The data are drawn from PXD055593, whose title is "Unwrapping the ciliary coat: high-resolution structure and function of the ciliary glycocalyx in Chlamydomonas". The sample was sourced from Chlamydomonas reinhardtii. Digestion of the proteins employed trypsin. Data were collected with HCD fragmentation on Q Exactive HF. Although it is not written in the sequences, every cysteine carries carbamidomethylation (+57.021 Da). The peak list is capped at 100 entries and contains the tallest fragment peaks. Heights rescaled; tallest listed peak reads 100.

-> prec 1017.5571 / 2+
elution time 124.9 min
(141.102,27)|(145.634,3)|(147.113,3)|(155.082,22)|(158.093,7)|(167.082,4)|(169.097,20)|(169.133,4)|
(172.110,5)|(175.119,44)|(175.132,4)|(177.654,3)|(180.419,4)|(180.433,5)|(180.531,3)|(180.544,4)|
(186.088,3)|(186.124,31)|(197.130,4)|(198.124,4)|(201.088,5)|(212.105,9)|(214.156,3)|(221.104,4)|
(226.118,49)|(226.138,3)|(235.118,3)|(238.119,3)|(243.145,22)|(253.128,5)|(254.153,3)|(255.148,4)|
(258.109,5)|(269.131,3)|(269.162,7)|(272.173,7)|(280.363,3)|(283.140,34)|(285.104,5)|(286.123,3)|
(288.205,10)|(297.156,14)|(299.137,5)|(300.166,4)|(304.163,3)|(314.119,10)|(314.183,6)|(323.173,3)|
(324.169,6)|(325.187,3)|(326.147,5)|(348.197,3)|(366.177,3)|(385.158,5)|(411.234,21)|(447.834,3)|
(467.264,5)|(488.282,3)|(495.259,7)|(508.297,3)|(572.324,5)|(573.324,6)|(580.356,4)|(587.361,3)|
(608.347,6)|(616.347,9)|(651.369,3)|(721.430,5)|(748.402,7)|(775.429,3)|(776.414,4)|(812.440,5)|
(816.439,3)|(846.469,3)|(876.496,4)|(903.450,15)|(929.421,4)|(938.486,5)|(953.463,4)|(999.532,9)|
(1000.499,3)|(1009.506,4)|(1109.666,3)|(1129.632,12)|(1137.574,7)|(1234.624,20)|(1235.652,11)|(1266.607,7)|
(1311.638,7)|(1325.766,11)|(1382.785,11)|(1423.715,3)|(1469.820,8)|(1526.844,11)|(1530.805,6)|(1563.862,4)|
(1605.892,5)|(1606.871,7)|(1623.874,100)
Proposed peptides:
1. PAGGKPGSGPVLLSAEQLAER | 99%
Modified residues: none
Molecular formula: C88H148N26O29
Calculated mass: 2033.0906 Da
Matched intensity: 62%
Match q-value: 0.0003
From protein: adenylate kinase (CHLRE_12g519950v5, A0A2K3D425)
Organism: Chlamydomonas reinhardtii
Neutral mass: 2033.100 Da
Specificity: one end was not made by the enzyme
Matched peaks:
| m/z | ion |
|---|---|
| 141.102 | a2 |
| 155.082 | int. PG |
| 158.093 | y1-NH3 |
| 169.097 | b2 |
| 169.133 | int. PV-CO |
| 175.119 | y1 |
| 186.088 | int. AGG |
| 186.124 | int. GK |
| 197.130 | int. PV |
| 198.124 | a3 |
| 201.088 | int. AE |
| 226.118 | b3 |
| 243.145 | int. GGK |
| 255.148 | a4 |
| 258.109 | int. EQ |
| 283.140 | b4 |
| 299.137 | int. PGSG |
| 304.163 | y2 |
| 314.183 | int. AGGK |
| 411.234 | b5 |
| 488.282 | y4 |
| 495.259 | int. PGSGPV |
| 508.297 | b6 |
| 616.347 | y5 |
| 812.440 | y16²⁺ |
| 876.496 | y17²⁺ |
| 903.450 | y8 |
| 1129.632 | y10 |
| 1325.766 | y12 |
| 1382.785 | y13 |
| 1469.820 | y14 |
| 1526.844 | y15 |
| 1606.871 | y16-NH3 |
| 1623.874 | y16 |